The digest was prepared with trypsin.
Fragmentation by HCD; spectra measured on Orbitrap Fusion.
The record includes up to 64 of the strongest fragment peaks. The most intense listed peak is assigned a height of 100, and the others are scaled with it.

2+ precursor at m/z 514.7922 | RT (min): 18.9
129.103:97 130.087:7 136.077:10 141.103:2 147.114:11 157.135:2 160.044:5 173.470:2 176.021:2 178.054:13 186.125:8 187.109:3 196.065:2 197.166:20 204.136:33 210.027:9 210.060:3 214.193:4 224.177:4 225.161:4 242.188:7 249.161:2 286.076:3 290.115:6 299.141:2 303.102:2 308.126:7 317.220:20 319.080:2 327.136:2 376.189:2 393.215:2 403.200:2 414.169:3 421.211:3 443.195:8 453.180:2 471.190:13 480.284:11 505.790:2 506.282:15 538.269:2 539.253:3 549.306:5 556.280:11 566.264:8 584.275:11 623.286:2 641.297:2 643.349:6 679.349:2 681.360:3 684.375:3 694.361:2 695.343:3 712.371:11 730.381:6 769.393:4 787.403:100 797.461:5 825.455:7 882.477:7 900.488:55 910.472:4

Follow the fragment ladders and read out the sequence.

The neutral mass calculated from the precursor m/z 514.7922 and charge 2+ is 1027.570 Da.

y series (read from the C-terminus; start 19.018, water plus a proton):
y1 147.114: +128.096 = K
y2 204.136: +57.022 = G
y3 317.220: +113.084 = L/I
y4 480.284: +163.064 = Y
y5 643.349: +163.065 = Y
y6 730.381: +87.032 = S
y7 787.403: +57.022 = G
y8 900.488: +113.085 = L/I
Spacing between the final y ion and MH+: 128.09 = K

b ions read from the N-terminal end; the starting point is a proton (1.007):
b2 242.188: +241.181 = a gap that fits K + L/I (order open)
b ion 549.306: +307.118 = a gap that fits C(+57.02) + F (order open)
b ion 712.371: +163.065 = Y
b ion 825.455: +113.084 = L/I
b ion 882.477: +57.022 = G
Gap from the last b ion to MH+ - H2O: 128.09 = K

Record: peptide KIGSYYLGK, matched; mass 1027.570 Da, calculated. These steps cannot tell L from I.

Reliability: confident
Ions assigned:
y1-H2O	129.103
y1-NH3	130.087
Y immonium	136.077
y1	147.114
y2-H2O	186.125
y2-NH3	187.109
y2	204.136
a2	214.193
b2-H2O	224.177
b2-NH3	225.161
b2	242.188
int. GSY-H2O	290.115
int. YY-CO	299.141
int. GSY	308.126
y3	317.220
int. YY	327.136
int. SYY	414.169
int. IGSY	421.211
int. GSYY	471.190
y4	480.284
precursor-H2O^2	505.790
precursor-NH3^2	506.282
b5	549.306
y5	643.349
a6	684.375
b6-H2O	694.361
b6-NH3	695.343
b6	712.371
y6	730.381
y7-H2O	769.393
y7	787.403
a7	797.461
b7	825.455
b8	882.477
y8	900.488